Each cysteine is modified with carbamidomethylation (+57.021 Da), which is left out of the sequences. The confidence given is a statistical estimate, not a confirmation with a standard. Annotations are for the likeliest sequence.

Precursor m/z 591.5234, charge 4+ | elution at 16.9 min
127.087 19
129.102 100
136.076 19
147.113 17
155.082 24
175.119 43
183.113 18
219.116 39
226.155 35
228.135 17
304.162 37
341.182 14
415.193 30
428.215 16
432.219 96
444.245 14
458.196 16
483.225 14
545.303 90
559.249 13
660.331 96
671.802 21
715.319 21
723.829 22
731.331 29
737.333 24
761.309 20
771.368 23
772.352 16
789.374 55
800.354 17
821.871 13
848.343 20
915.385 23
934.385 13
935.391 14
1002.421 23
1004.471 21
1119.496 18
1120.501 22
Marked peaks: 175.119: y1 | 226.155: int PK | 304.162: y2 | 341.182: int PKD | 415.193: y3-NH3 | 428.215: int DSPK | 432.219: y3 | 458.196: b8-NH3^2 | 545.303: y4 | 660.331: y5 | 671.802: b12-NH3^2 | 715.319: b13-NH3^2 | 723.829: b13^2 | 731.331: y19^3 | 771.368: y6-H2O | 772.352: y6-NH3 | 789.374: y6 | 800.354: b7-NH3 | 915.385: b8-NH3 | 1002.421: b9-NH3 | 1004.471: y8 | 1119.496: y9 | 1120.501: y9 isotope
Hits:
#1 [Carbamyl]-KTDRGTDDSPKDSQEDLQER, probability 99%
PTMs: carbamylation on the N-terminus
Elemental formula: C92H151N31O42
Theoretical neutral mass: 2362.0633 Da
Explained intensity: 66%
Bonds covered: 10 of 19
Neutral mass: 2362.064 Da
Order taken from the database: T2-K11

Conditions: Organism of origin: Homo sapiens. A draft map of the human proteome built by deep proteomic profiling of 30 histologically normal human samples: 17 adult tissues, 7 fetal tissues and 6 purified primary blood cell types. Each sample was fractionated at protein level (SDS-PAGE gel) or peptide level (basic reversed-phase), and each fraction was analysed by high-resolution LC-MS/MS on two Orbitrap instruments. Recorded for this sample: clinical group: histologically normal; time: fetal; material: ovary; extract: basic reversed-phase peptide fractionation; method: basic reversed-phase fractionation, LTQ Orbitrap Elite; fraction: 01. Digestion protease: trypsin. How were the ions fragmented? By HCD.